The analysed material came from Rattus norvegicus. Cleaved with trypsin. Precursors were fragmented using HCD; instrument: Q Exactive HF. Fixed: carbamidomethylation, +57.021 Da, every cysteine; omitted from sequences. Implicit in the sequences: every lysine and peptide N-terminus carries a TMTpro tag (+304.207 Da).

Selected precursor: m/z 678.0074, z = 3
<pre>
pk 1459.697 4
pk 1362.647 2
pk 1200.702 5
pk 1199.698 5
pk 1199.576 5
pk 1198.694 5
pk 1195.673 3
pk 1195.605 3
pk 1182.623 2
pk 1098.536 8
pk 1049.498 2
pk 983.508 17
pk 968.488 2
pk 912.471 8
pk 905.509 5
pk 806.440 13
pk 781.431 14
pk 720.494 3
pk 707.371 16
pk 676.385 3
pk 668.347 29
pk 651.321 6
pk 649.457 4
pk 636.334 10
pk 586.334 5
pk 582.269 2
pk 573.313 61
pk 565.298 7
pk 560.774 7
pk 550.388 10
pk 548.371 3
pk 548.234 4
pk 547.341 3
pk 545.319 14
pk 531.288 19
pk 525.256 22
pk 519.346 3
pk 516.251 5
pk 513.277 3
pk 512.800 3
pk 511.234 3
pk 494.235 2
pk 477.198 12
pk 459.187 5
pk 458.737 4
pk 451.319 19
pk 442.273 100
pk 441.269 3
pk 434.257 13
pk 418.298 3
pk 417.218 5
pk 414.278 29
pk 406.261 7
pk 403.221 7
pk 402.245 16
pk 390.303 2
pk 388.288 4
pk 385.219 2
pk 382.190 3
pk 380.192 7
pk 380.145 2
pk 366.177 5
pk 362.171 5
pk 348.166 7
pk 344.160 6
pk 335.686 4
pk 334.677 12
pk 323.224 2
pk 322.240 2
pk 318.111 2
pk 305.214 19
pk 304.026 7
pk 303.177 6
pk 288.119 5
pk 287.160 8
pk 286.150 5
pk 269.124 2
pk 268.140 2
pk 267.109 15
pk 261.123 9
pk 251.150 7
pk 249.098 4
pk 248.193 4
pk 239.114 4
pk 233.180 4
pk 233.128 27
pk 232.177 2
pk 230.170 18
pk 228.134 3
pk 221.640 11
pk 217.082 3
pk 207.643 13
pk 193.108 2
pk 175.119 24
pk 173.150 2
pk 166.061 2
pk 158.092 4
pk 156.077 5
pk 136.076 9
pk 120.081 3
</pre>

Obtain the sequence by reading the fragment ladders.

For the precursor at m/z 678.0074 in charge state 3+, the neutral mass is 2031.000 Da.

From a start of water plus a proton (19.018), the y ions read from the C-terminal end:
y1 175.119: +156.101 = R
y2 303.177: +128.058 = Q
y3 402.245: +99.068 = V
y4 531.288: +129.043 = E
y5 668.347: +137.059 = H
y6 781.431: +113.084 = L/I
y7 912.471: +131.040 = M
y8 983.508: +71.037 = A
y9 1098.536: +115.028 = D
y10 1199.576: +101.040 = T
y11 1362.647: +163.071 = Y
y12 1459.697: +97.050 = P
From the final y ion to the whole peptide (MH+): 572.31 = a gap that could be H + M, after taking off the terminal +304.21

We read the b series from the N-terminus, starting from a proton (1.007):
b1 442.273: +441.266 = H with the terminal +304.21
b2 573.313: +131.040 = M
b? 1049.498: +476.185 = an unresolved gap

The match is the peptide HMPYTDAMIHEVQR. Its calculated mass is 2030.999 Da. Note that the steps do not separate L from I.

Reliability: 0.99
Assignments: 175.119 y1 | 303.177 y2 | 402.245 y3 | 531.288 y4 | 668.347 y5 | 334.677 y5++ | 781.431 y6 | 912.471 y7 | 983.508 y8 | 1098.536 y9 | 1199.576 y10 | 1362.647 y11 | 1459.697 y12 | 442.273 b1 | 221.640 b1++ | 573.313 b2 | 287.160 b2++ | 335.686 b3++ | 417.218 b4++ | 1049.498 b6 | 525.256 b6++ | 560.774 b7++ | 158.092 y1-NH3 | 286.150 y2-NH3 | 385.219 y3-NH3 | 513.277 y4-H2O | 651.321 y5-NH3 | 458.737 b5-H2O++ | 516.251 b6-H2O++ | 414.278 a1 | 545.319 a2 | 217.082 int(TD) | 228.134 int(VQ) | 233.128 int(PY-CO) | 239.114 int(HE-CO) | 249.098 int(HE-H2O) | 251.150 int(IH) | 261.123 int(PY) | 267.109 int(HE) | 288.119 int(TDA) | 318.111 int(DAM) | 344.160 int(PYT-H2O) | 348.166 int(HEV-H2O) | 362.171 int(PYT) | 366.177 int(HEV) | 380.145 int(YTD) | 380.192 int(IHE) | 382.190 int(MIH) | 477.198 int(PYTD) | 494.235 int(HEVQ) | 511.234 int(MIHE) | 548.234 int(PYTDA) | 136.076 imm Y | 305.214 intact tag